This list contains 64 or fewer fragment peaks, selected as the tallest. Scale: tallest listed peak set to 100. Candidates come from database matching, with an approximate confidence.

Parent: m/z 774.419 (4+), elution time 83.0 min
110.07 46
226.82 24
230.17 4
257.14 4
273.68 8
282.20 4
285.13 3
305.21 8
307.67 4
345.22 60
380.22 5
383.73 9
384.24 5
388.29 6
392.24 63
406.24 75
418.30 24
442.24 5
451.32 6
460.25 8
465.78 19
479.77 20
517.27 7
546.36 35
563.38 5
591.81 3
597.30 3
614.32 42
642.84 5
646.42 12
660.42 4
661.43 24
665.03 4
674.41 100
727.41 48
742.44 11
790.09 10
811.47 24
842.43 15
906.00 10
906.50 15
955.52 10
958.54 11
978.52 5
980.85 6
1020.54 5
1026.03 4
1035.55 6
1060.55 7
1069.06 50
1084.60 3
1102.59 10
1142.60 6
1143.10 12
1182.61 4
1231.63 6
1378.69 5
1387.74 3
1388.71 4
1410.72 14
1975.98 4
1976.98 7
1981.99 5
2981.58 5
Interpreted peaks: immonium H (110.07), int. HF-CO (257.14), int. HF (285.13), cleaved tag (305.21), y6++ (307.67), y3 (345.22), b4++ (406.24), b1 (418.30), y4-H2O (442.24), y4 (460.25), b5++ (479.77), y5 (517.27), b2 (546.36), y6-NH3 (597.30), y6 (614.32), b8++ (642.84), a3 (646.42), b11+++ (665.03), b3 (674.41), y7 (727.41), b14+++ (790.09), b4 (811.47), y8 (842.43), y13++ (906.00), int. PNDK[+304.2071]F (906.50), y9 (955.52), b5 (958.54), y15++ (1020.54), int. PNDK[+304.2071]FE (1035.55), y16-NH3++ (1060.55), y16++ (1069.06), y10 (1102.59), y17++ (1142.60), y17++ isotope (1143.10), y11 (1231.63), y12 (1378.69)
Potential peptides:
  [+304.2071]-IQQHFPNDK[+304.2071]FEFLDLPGN[+0.9840]GIR: confident, 99%
Modified residues: a TMTpro tag on the N-terminus, a TMTpro tag on K9 and deamidation on N18; Theoretical neutral mass: 3093.6533 Da; Backbone bonds with an ion: 17 of 20; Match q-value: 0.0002; Protein: Hydrolase, alpha/beta fold family (Bd2417, Q6MKH5); Location: 27-47

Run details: Proteins were proteolysed with trypsin. Instrument: Orbitrap Fusion Lumos.